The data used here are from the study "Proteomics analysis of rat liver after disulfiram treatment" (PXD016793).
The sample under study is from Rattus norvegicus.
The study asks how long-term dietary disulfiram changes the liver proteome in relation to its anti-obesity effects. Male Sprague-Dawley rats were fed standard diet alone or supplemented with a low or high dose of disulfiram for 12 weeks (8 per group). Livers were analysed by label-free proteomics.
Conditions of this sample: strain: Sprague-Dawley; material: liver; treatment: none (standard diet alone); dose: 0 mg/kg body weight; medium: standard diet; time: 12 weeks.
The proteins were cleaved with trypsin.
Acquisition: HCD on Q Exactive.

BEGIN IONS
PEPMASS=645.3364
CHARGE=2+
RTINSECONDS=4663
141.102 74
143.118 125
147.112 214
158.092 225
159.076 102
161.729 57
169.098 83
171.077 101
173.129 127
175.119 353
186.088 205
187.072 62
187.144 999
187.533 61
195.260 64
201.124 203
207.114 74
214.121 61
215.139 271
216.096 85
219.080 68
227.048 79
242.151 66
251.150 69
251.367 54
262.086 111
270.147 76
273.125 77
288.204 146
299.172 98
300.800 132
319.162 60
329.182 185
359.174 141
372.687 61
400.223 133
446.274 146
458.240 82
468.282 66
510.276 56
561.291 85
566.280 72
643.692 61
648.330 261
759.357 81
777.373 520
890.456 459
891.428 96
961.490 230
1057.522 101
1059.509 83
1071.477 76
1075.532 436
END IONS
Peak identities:
a2+ 187.144
y7+ 777.373
y8+ 890.456
y10+ 1075.532
y1+ 175.119
b2+ 215.139
y6+ 648.330
y9+ 961.490
y1-NH3+ 158.092
int. NA 186.088
int. SL 201.124
b3+ 329.182
y4+ 446.274
b4+ 400.223
int. SL-CO 173.129
y10-H2O+ 1057.522
int. LNA 299.172
y5+ 561.291
y7-H2O+ 759.357
Interpretation: TLNALESDSLAR
Probability correct: 0.99
Elemental formula: C53H92N16O21 | Calculated mass: 1288.6623 Da | Mass error: -3.1 ppm | Bond coverage: 8 of 11 | Neutral mass: 1288.658 Da | Order taken from the database: T1-L2, S9-A11